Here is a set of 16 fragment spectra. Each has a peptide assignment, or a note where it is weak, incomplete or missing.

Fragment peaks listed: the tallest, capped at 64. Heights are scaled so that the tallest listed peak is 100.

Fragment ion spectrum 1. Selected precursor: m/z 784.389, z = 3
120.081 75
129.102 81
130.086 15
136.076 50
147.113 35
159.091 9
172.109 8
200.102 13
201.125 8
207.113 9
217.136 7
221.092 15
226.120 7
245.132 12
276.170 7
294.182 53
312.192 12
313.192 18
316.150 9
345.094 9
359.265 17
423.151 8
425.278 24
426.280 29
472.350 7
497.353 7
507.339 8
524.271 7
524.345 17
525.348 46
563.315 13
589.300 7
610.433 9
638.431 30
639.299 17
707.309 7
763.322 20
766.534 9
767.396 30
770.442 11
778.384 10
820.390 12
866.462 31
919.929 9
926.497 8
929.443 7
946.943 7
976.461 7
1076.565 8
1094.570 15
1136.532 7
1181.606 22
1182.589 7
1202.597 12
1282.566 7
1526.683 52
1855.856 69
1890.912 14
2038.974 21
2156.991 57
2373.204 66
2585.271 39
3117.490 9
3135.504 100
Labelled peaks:
* 276.170 = y2
* 563.315 = y5
* 926.497 = y8
* 1202.597 = y10
* 1890.912 = y16
* 200.102 = b2
* 313.192 = b3
* 639.299 = b11-H2O++
* 929.443 = b16-NH3++
* 172.109 = a2
* 778.384 = precursor-NH3+++
* 120.081 = F immonium
* 136.076 = Y immonium
Proposed sequence: QAIFSQEDTKFEYSISVTTR at M+1 (about even, 55%); else MEALREAQSDVEEGADFLIVK at M+1 (less likely, 15%); else other (less likely, 30%)
The fragments do not clearly separate these candidates.

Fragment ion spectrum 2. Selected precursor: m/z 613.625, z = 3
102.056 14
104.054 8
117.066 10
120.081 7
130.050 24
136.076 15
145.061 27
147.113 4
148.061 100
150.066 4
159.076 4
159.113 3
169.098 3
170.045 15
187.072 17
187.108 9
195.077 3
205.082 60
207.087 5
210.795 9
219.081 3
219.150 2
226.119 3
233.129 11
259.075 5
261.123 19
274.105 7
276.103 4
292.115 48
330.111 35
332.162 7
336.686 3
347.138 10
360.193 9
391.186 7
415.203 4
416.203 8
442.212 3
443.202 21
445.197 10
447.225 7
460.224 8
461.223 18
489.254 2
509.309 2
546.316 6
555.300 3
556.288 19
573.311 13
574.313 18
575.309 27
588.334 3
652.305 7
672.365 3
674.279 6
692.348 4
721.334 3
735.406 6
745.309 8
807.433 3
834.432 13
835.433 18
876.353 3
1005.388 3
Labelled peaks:
* 147.113 = y1
* 588.334 = y5
* 735.406 = y6
* 674.279 = b6
* 745.309 = b7
* 876.353 = b8
* 1005.388 = b9
* 102.056 = a1
* 104.054 = M immonium
* 120.081 = F immonium
Proposed sequence: ERTGN(deam)DAMEVFEQALK (about even, 40%); else other (about even, 60%)

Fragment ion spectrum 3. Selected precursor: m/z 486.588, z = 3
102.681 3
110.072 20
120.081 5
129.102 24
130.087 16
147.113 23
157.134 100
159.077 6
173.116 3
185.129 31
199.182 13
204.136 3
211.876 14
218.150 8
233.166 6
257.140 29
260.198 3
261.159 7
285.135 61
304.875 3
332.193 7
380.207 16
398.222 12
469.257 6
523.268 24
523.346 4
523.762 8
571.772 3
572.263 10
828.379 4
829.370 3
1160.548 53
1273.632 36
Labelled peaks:
* 147.113 = y1
* 218.150 = y2
* 332.193 = y3
* 523.268 = y9++
* 1160.548 = y10
* 1273.632 = y11
* 185.129 = b2
* 129.102 = y1-H2O
* 130.087 = y1-NH3
* 571.772 = y10-H2O++
* 572.263 = y10-NH3++
* 157.134 = a2
* 110.072 = H immonium
Proposed sequence: ALIN(deam)AGHRYENAK (highly likely, 85%); else other (less likely, 15%)
Species: Bacillus subtilis

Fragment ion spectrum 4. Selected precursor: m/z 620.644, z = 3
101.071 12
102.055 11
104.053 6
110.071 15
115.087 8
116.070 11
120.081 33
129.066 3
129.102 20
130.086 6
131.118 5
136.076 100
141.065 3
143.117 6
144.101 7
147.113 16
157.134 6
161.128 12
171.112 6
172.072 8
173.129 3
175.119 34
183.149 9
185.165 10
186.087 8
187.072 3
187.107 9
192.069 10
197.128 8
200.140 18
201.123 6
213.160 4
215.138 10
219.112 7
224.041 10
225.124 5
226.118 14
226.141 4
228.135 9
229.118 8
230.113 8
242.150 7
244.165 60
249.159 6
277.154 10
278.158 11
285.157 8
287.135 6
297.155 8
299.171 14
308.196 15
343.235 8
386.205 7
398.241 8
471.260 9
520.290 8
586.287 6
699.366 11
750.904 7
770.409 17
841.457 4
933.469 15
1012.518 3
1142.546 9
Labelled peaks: none
Proposed sequence: unidentified

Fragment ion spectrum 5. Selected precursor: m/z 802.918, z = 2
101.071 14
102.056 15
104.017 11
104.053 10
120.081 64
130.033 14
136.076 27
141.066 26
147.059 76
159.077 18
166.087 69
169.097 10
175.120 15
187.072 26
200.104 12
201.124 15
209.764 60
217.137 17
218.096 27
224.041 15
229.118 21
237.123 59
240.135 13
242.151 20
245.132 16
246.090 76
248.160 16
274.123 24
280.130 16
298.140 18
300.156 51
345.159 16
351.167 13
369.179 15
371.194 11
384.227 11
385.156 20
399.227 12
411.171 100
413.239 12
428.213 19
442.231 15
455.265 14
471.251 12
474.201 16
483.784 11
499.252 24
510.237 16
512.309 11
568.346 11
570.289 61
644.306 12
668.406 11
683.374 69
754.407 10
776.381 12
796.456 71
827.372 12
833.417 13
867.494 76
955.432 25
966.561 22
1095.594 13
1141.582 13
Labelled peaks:
* 166.087 = y1
* 237.123 = y2
* 411.171 = y3
* 510.237 = y4
* 187.072 = b2
* 300.156 = b3
* 428.213 = b4
* 499.252 = b5
* 570.289 = b6
* 683.374 = b7
* 796.456 = b8
* 867.494 = b9
* 966.561 = b10
* 159.077 = a2
* 200.104 = internal QA
* 201.124 = internal VE-CO
* 218.096 = internal C[+71.0371]A-CO
* 229.118 = internal VE
* 242.151 = internal IQ
* 246.090 = internal C[+71.0371]A
* 274.123 = internal VC[+71.0371]
* 345.159 = internal VC[+71.0371]A
* 384.227 = internal AIQA
* 399.227 = internal AVEV
* 413.239 = internal LAVE
* 474.201 = internal EVC[+71.0371]A
* 101.071 = Q immonium
* 102.056 = E immonium
* 120.081 = F immonium
Proposed sequence: DAIQAALLAVEVC[+71.0371]AF (highly likely, 90%)
Species: Bacillus subtilis

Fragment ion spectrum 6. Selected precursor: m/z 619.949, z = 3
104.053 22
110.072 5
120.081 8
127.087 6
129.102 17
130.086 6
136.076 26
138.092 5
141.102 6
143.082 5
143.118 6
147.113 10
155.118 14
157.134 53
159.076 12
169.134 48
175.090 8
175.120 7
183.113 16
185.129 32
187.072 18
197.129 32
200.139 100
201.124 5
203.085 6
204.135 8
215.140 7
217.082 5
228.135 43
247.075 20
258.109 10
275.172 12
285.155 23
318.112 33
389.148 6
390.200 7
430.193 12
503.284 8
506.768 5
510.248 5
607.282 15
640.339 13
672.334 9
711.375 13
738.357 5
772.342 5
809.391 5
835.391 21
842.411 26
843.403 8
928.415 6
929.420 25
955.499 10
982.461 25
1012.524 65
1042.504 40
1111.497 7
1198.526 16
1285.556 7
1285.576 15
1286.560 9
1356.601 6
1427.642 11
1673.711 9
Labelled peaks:
* 147.113 = y1
* 204.135 = y2
* 430.193 = y4
* 672.334 = y6
* 835.391 = y7
* 982.461 = y8
* 1111.497 = y9
* 1198.526 = y10
* 1285.576 = y11
* 1356.601 = y12
* 1427.642 = y13
* 1673.711 = y15
* 185.129 = b2
* 129.102 = y1-H2O
* 130.086 = y1-NH3
* 157.134 = a2
* 929.420 = precursor++
* 258.109 = internal DAA
* 318.112 = internal AMD
* 389.148 = internal AMDA
* 104.053 = M immonium
* 120.081 = F immonium
* 136.076 = Y immonium
Proposed sequence: LAMDAASSEFYNKED(-h2o)GK (more likely than not, 75%); else LAMDAASSEFYNKE(-h2o)DGK (less likely, 10%)
These differ only in where the modification sits.
Species: Bacillus subtilis

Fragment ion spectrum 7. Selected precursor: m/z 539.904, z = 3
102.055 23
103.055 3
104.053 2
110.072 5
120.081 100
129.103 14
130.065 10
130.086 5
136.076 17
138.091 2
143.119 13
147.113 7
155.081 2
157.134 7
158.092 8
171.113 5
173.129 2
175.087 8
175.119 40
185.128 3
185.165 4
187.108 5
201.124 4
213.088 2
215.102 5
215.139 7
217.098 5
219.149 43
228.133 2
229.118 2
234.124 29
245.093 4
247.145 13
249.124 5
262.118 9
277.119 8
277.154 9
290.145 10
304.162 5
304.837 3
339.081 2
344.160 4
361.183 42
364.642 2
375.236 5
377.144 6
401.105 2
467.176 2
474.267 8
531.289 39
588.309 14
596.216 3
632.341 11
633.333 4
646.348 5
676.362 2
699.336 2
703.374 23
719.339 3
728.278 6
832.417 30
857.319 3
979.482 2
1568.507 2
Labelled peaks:
* 175.119 = y1
* 290.145 = y2
* 361.183 = y3
* 474.267 = y4
* 531.289 = y5
* 632.341 = y6
* 262.118 = b2
* 401.105 = b3
* 728.278 = b6
* 857.319 = b7
* 158.092 = y1-NH3
* 344.160 = y3-NH3
* 245.093 = b2-NH3
* 234.124 = a2
* 143.119 = internal GL-CO
* 157.134 = internal LA-CO
* 171.113 = internal GL
* 185.128 = internal LA
* 201.124 = internal LD-CO
* 229.118 = internal LD
* 102.055 = E immonium
* 120.081 = F immonium
Proposed sequence: NFDVLDEETGLADR with an aluminium ion in place of three protons (+23.958 Da) (unlocalised) (highly likely, 90%)
Species: Bacillus subtilis

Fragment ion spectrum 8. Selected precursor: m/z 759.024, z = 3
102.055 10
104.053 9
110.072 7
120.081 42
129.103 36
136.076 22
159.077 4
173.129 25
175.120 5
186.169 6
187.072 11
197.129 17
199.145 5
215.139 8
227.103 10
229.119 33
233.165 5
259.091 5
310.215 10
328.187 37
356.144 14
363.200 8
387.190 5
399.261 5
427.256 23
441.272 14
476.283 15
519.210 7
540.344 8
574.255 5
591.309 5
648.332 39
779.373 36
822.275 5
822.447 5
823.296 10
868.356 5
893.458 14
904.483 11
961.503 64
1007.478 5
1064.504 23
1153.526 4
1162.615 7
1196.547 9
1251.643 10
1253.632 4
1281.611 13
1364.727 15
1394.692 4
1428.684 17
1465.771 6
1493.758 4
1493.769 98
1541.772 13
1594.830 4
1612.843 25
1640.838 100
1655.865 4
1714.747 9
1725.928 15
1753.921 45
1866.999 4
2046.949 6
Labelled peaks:
* 175.120 = y1
* 363.200 = y3
* 476.283 = y4
* 591.309 = y5
* 648.332 = y6
* 779.373 = y7
* 1007.478 = y9
* 1064.504 = y10
* 2046.949 = y18
* 229.119 = b2
* 328.187 = b3
* 427.256 = b4
* 540.344 = b5
* 399.261 = a4
* 310.215 = internal VIP
* 387.190 = internal GDIT
* 441.272 = internal EVVI
* 102.055 = E immonium
* 104.053 = M immonium
* 136.076 = Y immonium
Proposed sequence: VEVVIPEEYMGDIMGDITSR with a sodium ion in place of a proton (+21.982 Da) (unlocalised) (highly likely, 90%)
Species: Bacillus subtilis

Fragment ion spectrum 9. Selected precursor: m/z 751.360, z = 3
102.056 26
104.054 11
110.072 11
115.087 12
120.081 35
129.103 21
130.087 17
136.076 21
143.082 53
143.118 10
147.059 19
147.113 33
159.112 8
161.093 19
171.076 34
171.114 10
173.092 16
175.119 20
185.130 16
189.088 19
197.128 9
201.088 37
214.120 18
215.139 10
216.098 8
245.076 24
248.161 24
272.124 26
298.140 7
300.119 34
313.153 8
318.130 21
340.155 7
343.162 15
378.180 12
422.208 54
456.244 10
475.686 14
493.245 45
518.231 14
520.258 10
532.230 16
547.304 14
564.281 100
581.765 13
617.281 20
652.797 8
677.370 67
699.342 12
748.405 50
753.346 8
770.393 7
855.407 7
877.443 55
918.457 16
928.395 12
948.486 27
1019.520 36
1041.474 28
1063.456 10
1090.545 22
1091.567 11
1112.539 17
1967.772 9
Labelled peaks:
* 147.113 = y1
* 248.161 = y2
* 422.208 = y3
* 493.245 = y4
* 564.281 = y5
* 677.370 = y6
* 748.405 = y7
* 877.443 = y8
* 948.486 = y9
* 1019.520 = y10
* 189.088 = b2
* 318.130 = b3
* 475.686 = b8++
* 1063.456 = b9
* 532.230 = b9++
* 581.765 = b10++
* 617.281 = b11++
* 652.797 = b12++
* 129.103 = y1-H2O
* 130.087 = y1-NH3
* 171.076 = b2-H2O
* 300.119 = b3-H2O
* 161.093 = a2
* 115.087 = internal AA-CO
* 143.082 = internal AA
* 143.118 = internal VA-CO
* 171.114 = internal VA
* 173.092 = internal AE-CO
* 185.130 = internal AI
* 201.088 = internal AE
* 214.120 = internal AAA
* 272.124 = internal AAE
* 343.162 = internal AAAE
* 102.056 = E immonium
* 104.054 = M immonium
* 110.072 = H immonium
Proposed sequence: STEINHDMLVAAAEAIAAC(pam)TK, carrying a sodium ion in place of a proton (+21.982 Da) at an undetermined site (about even, 40%); else other (about even, 60%)

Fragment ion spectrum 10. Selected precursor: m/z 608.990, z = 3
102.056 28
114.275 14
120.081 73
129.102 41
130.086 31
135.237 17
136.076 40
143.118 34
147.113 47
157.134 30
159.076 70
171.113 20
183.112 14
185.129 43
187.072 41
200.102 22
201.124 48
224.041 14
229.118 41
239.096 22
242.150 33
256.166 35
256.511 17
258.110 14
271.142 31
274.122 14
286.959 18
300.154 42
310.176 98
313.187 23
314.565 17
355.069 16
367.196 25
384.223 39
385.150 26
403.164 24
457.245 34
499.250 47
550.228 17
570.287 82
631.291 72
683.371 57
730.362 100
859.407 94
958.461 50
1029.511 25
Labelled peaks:
* 147.113 = y1
* 310.176 = y2
* 457.245 = y3
* 631.291 = y5
* 730.362 = y6
* 859.407 = y7
* 958.461 = y8
* 1029.511 = y9
* 187.072 = b2
* 300.154 = b3
* 499.250 = b5
* 570.287 = b6
* 683.371 = b7
* 129.102 = y1-H2O
* 130.086 = y1-NH3
* 159.076 = a2
* 143.118 = internal AV-CO
* 157.134 = internal AI-CO
* 171.113 = internal AV
* 185.129 = internal AI
* 200.102 = internal QA
* 201.124 = internal VE-CO
* 229.118 = internal VE
* 242.150 = internal IQ
* 256.166 = internal AAL
* 271.142 = internal QAA
* 274.122 = internal VCA
* 313.187 = internal AIQ
* 384.223 = internal AIQA
* 403.164 = internal EVCA
* 102.056 = E immonium
* 120.081 = F immonium
* 136.076 = Y immonium
Proposed sequence: DAIQAALLAVEVCAFYK (highly likely, 90%)
Species: Bacillus subtilis

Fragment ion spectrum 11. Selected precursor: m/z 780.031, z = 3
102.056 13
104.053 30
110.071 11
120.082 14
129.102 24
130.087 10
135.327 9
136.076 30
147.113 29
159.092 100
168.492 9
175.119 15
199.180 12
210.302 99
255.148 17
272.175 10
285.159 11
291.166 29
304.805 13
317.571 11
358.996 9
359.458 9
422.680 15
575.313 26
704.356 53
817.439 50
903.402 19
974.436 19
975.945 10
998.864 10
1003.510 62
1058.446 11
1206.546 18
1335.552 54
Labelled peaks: none
Proposed sequence: unidentified

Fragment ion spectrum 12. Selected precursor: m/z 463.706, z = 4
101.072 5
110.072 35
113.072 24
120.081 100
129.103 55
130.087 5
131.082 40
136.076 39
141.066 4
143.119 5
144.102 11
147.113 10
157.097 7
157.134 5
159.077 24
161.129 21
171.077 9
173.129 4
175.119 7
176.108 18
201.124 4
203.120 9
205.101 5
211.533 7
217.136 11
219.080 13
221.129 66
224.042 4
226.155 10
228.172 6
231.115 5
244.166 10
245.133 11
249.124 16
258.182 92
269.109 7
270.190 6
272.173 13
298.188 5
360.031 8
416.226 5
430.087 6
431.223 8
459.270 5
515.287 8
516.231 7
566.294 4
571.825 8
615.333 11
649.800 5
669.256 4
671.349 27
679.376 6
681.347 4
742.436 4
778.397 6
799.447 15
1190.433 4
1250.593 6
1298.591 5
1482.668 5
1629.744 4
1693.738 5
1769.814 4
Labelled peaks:
* 147.113 = y1
* 244.166 = y2
* 615.333 = y5
* 778.397 = y6
* 1298.591 = y10
* 649.800 = y10++
* 516.231 = y12+++
* 1693.738 = y13
* 159.077 = b2
* 129.103 = y1-H2O
* 130.087 = y1-NH3
* 226.155 = y2-H2O
* 1482.668 = y12-CH4SO
* 1629.744 = y13-CH4SO
* 141.066 = b2-H2O
* 131.082 = a2
* 110.072 = H immonium
* 120.081 = F immonium
* 136.076 = Y immonium
Proposed sequence: GTFTM(ox)HMDHYEE(me)VPK (less likely, 35%); else GTFTM(ox)HMDHYE(me)EVPK (less likely, 35%); else other (less likely, 30%)
These differ only in where the modification sits.

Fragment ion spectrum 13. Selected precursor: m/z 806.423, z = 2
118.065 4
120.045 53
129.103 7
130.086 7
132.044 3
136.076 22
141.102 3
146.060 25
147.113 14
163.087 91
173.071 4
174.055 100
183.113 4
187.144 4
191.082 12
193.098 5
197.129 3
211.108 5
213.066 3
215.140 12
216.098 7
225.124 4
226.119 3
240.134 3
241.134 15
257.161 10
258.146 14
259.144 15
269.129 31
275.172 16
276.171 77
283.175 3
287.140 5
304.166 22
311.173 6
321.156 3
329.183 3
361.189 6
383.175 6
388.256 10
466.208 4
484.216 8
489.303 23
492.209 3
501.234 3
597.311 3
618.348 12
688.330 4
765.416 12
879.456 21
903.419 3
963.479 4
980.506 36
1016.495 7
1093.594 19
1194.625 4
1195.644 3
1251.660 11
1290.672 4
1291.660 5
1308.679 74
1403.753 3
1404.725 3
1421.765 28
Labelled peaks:
* 147.113 = y1
* 275.172 = y2
* 388.256 = y3
* 489.303 = y4
* 618.348 = y5
* 765.416 = y6
* 879.456 = y7
* 980.506 = y8
* 1093.594 = y9
* 1251.660 = y11
* 1308.679 = y12
* 1421.765 = y13
* 304.166 = b2
* 361.189 = b3
* 129.103 = y1-H2O
* 130.086 = y1-NH3
* 257.161 = y2-H2O
* 258.146 = y2-NH3
* 963.479 = y8-NH3
* 1290.672 = y12-H2O
* 1291.660 = y12-NH3
* 1403.753 = y13-H2O
* 163.087 = a1
* 276.171 = a2
* 187.144 = internal TL-CO
* 197.129 = internal TL-H2O
* 215.140 = internal TL
* 216.098 = internal TN
* 311.173 = internal LTN-H2O
* 329.183 = internal LTN
* 492.209 = internal TNFE
Proposed sequence: W(kyn)LGGTLTNFETIQK (highly likely, 90%)
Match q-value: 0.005
Species: Bacillus subtilis

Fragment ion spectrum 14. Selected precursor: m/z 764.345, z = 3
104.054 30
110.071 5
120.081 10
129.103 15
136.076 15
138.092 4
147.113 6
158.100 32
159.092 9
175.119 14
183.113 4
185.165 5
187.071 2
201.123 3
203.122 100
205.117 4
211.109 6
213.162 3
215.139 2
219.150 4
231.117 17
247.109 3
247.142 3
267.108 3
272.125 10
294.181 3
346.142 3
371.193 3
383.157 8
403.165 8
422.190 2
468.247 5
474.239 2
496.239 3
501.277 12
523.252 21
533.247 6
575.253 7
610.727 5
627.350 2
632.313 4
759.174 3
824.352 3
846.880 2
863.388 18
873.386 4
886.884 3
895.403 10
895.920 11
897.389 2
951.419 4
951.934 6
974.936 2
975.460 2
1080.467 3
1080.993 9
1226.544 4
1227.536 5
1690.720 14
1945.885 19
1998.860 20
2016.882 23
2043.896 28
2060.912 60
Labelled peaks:
* 175.119 = y1
* 501.277 = y4
* 632.313 = y5
* 863.388 = y7
* 1226.544 = y10
* 1690.720 = y14
* 895.403 = y15++
* 1945.885 = y17
* 2060.912 = y18
* 231.117 = b2
* 346.142 = b3
* 403.165 = b4
* 886.884 = y15-NH3++
* 2043.896 = y18-NH3
* 1998.860 = b18-NH3
* 203.122 = a2
* 185.165 = internal VL-CO
* 187.071 = internal EG
* 213.162 = internal VL
* 272.125 = internal VDG
* 371.193 = internal VDGV
* 104.054 = M immonium
* 136.076 = Y immonium
Proposed sequence: MVDGVVLVVDAYEGC(pam)MPQTR with a calcium ion in place of two protons (+37.947 Da); the site is not settled (about even, 40%); else other (about even, 60%)

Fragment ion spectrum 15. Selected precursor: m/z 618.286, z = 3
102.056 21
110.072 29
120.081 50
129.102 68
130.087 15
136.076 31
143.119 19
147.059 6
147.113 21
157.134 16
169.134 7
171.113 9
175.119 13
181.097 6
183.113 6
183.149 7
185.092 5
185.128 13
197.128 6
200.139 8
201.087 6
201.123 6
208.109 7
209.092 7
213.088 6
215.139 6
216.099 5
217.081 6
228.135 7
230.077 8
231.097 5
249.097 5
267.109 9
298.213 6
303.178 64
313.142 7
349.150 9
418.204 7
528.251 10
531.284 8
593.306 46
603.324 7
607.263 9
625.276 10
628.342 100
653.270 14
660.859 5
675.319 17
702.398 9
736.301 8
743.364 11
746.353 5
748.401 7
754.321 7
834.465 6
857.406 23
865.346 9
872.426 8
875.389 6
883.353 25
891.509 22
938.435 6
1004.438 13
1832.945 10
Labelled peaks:
* 175.119 = y1
* 303.178 = y2
* 418.204 = y3
* 531.284 = y4
* 628.342 = y5
* 743.364 = y6
* 857.406 = y7
* 267.109 = b2
* 653.270 = b6
* 754.321 = b7
* 883.353 = b8
* 249.097 = b2-H2O
* 736.301 = b7-H2O
* 865.346 = b8-H2O
* 102.056 = a1
* 625.276 = a6
* 185.092 = internal DP-CO
* 200.139 = internal LN-CO
* 213.088 = internal DP
* 228.135 = internal LN
* 230.077 = internal ND
* 231.097 = internal TE
* 110.072 = H immonium
* 120.081 = F immonium
Proposed sequence: EHAN(-nh3)AFTELNDPIDQR (more likely than not, 70%); else other (less likely, 30%)

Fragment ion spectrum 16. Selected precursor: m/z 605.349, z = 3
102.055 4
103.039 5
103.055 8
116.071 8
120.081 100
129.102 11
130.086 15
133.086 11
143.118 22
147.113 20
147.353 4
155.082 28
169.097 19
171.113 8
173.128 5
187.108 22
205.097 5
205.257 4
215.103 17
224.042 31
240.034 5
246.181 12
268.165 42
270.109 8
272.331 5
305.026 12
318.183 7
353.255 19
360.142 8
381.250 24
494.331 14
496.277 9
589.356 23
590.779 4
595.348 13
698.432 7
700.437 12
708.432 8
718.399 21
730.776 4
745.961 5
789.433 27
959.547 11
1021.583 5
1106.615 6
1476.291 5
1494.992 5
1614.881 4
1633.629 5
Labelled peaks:
* 147.113 = y1
* 246.181 = y2
* 589.356 = y5
* 718.399 = y6
* 789.433 = y7
* 959.547 = y9
* 1106.615 = y10
* 215.103 = b2
* 595.348 = b6
* 708.432 = b7
* 129.102 = y1-H2O
* 130.086 = y1-NH3
* 187.108 = a2
* 143.118 = internal GL-CO
* 155.082 = internal PG
* 171.113 = internal GL
* 205.097 = internal FG
* 268.165 = internal PGL
* 270.109 = internal DPG
* 318.183 = internal LFG
* 360.142 = internal ESE(me)
* 381.250 = internal PGLI
* 102.055 = E immonium
* 120.081 = F immonium
Proposed sequence: VDPGLILFGLAESE(me)LVK (highly likely, 85%); else other (less likely, 15%)
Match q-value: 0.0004
Species: Bacillus subtilis

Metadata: Taxon: Bacillus subtilis subsp. subtilis str. 168. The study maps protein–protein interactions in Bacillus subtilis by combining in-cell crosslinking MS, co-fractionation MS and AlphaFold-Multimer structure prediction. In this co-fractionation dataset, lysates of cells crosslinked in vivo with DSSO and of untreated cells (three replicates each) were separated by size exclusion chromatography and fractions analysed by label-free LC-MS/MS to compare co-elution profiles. Protease used: trypsin. Recorded on Q Exactive.